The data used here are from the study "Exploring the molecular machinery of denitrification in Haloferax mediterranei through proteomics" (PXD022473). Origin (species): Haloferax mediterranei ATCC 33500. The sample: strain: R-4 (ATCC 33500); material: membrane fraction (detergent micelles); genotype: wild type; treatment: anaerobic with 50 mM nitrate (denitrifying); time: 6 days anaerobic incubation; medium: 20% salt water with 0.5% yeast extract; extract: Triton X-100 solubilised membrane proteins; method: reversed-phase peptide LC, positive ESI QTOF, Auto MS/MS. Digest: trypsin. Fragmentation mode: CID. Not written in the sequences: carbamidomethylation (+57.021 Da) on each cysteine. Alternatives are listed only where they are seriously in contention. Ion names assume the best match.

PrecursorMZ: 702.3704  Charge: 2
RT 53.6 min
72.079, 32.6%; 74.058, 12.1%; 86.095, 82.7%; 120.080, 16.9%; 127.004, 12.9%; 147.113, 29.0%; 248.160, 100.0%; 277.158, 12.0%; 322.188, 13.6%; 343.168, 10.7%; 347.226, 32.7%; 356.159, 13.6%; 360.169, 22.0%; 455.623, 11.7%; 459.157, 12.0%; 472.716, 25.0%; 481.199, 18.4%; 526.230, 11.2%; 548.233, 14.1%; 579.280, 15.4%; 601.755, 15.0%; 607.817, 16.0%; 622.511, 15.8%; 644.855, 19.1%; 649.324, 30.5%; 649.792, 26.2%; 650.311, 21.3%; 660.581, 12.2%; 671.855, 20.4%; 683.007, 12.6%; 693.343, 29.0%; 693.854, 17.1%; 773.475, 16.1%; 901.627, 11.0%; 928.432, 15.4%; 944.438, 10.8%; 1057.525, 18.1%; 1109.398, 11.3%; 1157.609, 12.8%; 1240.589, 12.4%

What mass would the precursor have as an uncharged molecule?
With 1.00728 as the proton mass, (m/z − 1.00728) × 2 = 1402.726 Da.

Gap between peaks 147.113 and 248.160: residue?
The two peaks differ by 101.047; this matches threonine (T), residue mass 101.048.

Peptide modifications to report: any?
No reportable modification.

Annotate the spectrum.
72.08 (immonium V), 86.10 (immonium L/I), 147.11 (y1), 248.16 (y2), 322.19 (y6-NH3++), 347.23 (y3), 356.16 (b3-NH3), 472.72 (b8++), 644.86 (y11++), 693.85 (parent-NH3++), 773.48 (y7), 944.44 (b8), 1057.53 (b9), 1240.59 (b11-NH3)

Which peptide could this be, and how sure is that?
1. DRTEELAEIVTK (98%)

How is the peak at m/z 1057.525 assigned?
Ion: b9. m/z: 1057.525. Corresponds to the first 9 residues (DRTEELAEI), charge 1+.